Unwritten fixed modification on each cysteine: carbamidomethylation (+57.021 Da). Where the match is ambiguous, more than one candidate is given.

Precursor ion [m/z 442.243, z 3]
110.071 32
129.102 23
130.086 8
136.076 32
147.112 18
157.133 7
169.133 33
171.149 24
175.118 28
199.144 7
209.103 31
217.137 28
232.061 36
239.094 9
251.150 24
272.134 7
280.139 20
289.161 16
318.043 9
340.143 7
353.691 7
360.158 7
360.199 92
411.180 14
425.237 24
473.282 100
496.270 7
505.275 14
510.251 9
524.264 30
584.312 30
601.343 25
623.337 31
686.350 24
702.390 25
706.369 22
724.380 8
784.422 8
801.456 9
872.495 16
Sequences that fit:
#1 LMAHAVTQLANR (near certain)
PTMs: none
Calculated monoisotopic mass: 1323.7081 Da
Matched intensity: 67%
Protein match: T-complex protein 1 subunit beta (CCT2, P78371)
Protein positions: 416-427
Neutral mass: 1323.707 Da
Order not fixed by the main ion series: L1-A3
Annotated peaks:
immonium H: 110.07
y1: 175.12
internal-AH: 209.10
a2: 217.14
y2-NH3: 272.13
internal-AHA: 280.14
y2: 289.16
internal-MAH: 340.14
b7-H2O++: 353.69
y3: 360.20
internal-MAHA: 411.18
y4: 473.28
y9-H2O++: 496.27
y9++: 505.28
b5: 524.26
y5-NH3: 584.31
y5: 601.34
b6: 623.34
y6: 702.39
b7-H2O: 706.37
b7: 724.38
y7: 801.46
y8: 872.50

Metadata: This sample is of Homo sapiens origin. The technique used to fragment the peptides was HCD.